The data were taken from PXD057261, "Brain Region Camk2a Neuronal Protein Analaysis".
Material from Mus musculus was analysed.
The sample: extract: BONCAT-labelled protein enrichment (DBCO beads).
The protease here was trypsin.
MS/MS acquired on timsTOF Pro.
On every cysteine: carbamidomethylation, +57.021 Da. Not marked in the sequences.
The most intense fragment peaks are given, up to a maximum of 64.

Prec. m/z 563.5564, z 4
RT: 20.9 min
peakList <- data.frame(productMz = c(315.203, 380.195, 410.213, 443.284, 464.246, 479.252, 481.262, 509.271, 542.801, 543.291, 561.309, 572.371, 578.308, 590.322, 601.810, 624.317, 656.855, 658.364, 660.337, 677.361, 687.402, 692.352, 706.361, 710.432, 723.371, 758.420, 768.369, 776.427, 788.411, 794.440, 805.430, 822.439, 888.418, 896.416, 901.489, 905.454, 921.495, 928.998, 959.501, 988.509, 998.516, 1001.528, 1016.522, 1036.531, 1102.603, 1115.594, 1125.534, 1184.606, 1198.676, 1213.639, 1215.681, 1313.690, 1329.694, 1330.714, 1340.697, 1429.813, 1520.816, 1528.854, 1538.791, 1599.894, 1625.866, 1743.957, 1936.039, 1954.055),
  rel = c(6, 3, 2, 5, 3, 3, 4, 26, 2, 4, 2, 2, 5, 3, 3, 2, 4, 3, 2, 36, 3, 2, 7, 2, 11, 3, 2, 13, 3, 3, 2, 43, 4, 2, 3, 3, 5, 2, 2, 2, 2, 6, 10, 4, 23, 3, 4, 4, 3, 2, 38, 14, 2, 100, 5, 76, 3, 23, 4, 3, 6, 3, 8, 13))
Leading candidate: none found